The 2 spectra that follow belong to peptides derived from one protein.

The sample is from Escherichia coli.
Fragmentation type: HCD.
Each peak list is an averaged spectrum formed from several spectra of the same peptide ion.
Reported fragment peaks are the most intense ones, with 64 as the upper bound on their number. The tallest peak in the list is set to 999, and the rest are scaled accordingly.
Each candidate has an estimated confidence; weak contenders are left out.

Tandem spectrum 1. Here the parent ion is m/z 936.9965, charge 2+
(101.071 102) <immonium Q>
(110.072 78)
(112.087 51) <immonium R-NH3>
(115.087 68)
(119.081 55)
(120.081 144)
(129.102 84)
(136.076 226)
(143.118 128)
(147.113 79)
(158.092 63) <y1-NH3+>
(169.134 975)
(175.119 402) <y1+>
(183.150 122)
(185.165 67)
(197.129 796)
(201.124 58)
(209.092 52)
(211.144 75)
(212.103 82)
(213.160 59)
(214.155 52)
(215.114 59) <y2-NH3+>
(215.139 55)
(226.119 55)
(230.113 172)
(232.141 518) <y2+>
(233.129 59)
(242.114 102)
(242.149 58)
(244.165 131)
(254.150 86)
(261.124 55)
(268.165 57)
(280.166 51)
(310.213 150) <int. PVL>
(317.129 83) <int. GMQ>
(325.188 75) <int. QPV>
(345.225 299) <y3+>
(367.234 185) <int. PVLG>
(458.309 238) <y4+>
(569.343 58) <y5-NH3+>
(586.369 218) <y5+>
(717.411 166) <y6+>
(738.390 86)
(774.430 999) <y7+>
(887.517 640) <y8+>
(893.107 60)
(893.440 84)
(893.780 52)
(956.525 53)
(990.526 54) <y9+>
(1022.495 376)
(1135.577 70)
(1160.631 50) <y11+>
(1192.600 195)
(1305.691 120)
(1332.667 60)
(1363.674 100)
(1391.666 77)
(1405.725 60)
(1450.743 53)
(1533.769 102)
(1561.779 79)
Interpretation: ACTQPVLGICLGMQLLGR
P(correct): 0.99

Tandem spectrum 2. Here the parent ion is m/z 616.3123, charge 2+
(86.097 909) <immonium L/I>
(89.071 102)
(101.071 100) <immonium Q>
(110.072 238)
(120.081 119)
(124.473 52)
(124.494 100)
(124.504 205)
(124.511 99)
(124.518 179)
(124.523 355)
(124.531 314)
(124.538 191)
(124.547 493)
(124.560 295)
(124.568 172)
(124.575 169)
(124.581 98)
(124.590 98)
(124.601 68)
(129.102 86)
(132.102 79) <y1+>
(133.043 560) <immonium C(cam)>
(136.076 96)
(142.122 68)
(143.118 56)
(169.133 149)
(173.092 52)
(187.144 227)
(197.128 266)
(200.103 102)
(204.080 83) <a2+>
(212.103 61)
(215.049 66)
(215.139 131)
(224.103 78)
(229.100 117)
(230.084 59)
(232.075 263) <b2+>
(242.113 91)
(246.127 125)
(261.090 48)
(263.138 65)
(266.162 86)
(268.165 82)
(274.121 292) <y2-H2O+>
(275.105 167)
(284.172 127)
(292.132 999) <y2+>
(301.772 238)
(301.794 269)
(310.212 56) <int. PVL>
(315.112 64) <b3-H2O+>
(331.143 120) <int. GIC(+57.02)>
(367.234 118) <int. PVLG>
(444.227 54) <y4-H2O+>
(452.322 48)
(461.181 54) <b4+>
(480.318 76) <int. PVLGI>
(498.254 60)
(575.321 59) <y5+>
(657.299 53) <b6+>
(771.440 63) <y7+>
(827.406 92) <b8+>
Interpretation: AC(+57.02)TQPVLGIC(+57.02)L
P(correct): 0.99

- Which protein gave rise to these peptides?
  Imidazole glycerol phosphate synthase subunit HisH (hisH, P60595).

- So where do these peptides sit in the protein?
  ACTQPVLGICL (68-78), ACTQPVLGICLGMQLLGR (68-85).

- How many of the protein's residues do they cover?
  9% coverage, from 18 of 196 residues.